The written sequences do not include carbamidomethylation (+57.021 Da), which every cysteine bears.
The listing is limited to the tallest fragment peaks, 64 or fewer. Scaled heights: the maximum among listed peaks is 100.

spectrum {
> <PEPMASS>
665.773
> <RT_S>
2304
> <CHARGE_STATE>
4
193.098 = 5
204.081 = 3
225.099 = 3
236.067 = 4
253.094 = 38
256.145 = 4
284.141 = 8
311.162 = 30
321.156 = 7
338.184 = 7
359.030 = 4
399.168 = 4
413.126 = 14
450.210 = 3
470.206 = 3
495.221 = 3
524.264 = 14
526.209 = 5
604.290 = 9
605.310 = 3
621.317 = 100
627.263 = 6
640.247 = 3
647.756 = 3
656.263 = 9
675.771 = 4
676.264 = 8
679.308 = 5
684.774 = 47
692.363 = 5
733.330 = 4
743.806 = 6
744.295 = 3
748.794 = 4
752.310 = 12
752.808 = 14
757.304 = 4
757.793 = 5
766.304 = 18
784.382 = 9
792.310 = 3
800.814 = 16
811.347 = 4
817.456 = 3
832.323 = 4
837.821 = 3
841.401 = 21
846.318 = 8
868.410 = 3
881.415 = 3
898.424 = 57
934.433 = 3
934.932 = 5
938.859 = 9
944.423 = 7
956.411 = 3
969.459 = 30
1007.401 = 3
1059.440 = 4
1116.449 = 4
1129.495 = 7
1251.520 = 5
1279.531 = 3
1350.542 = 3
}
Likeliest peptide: DHCINNDRGNDGYCAGGYPWYR - 99%
PTMs: only the fixed ones
Elemental formula: C112H154N36O37S2
Theoretical neutral mass: 2659.0717 Da
Matched intensity: 75%
Bonds covered: 14 of 21
Order taken from the database: D1-H2, N6-D11, Y21-R22
Peak labels: 621.317 (y4), 898.424 (y7), 684.774 (b12(2+)), 253.094 (b2), 311.162 (y4(2+)), 969.459 (y8), 841.401 (y6), 766.304 (b13(2+)), 413.126 (b3), 524.264 (y3), 938.859 (b17(2+)), 604.290 (y4-NH3), 784.382 (y5), 656.263 (b11(2+)), 284.141 (int. PW), 846.318 (b14(2+)), 676.264 (b12-NH3(2+)), 338.184 (y2), 1129.495 (y9), 321.156 (y2-NH3), 757.793 (b13-NH3(2+)), 526.209 (b4), 757.304 (b13-H2O(2+)), 1059.440 (y18-NH3(2+)), 256.145 (int. PW-CO), 675.771 (b12-H2O(2+)), 225.099 (a2), 640.247 (b5), 647.756 (b11-NH3(2+))

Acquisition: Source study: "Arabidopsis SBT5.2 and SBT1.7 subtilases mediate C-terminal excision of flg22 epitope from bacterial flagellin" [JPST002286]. Sample details: organism: Arabidopsis thaliana; strain: Columbia; material: submerged culture medium; genotype: wild type; medium: B5 liquid medium with 1% sucrose; extract: Lys-C/trypsin digest. The digest was prepared with trypsin. Run on Q Exactive, fragmented with HCD.